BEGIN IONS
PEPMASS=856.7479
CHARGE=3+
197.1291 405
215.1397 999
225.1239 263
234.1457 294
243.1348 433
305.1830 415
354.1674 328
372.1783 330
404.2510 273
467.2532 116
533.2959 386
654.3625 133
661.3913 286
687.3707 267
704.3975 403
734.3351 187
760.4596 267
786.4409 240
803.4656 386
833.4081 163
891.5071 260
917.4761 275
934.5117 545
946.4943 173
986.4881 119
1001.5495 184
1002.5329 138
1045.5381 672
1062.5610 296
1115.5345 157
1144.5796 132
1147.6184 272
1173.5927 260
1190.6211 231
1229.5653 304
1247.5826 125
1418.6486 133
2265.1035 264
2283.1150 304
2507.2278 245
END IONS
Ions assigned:
234.15	y2 +SK
305.18	y3 +A
404.25	y4 +V
533.30	y5 +E
704.40	y6 +K[+43.0058]
803.47	y7 +V
934.51	y8 +M
1062.56	y9 +Q
1190.62	y11 +GA
243.13	b2 +EI
372.18	b3 +E
1247.58	b10
687.37	y6-NH3
786.44	y7-NH3
917.48	y8-NH3
1045.54	y9-NH3
1173.59	y11-NH3
225.12	b2-H2O
354.17	b3-H2O
467.25	b4-H2O
986.49	b8-H2O
1115.53	b9-H2O
1229.57	b10-H2O
215.14	a2
Best match: EIELEDKFENMGAQMVK[+43.0058]EVASK
Confidence: fairly confident
Observed mass: 2567.222 Da

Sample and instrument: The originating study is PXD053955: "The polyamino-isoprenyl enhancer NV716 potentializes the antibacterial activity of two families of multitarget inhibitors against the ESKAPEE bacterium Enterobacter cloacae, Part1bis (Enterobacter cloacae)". The sample was prepared from Enterobacter cloacae. Digestion of the proteins employed trypsin. The spectra were recorded on Q Exactive Plus. Charge deconvolution was applied to those fragments whose charge was readable.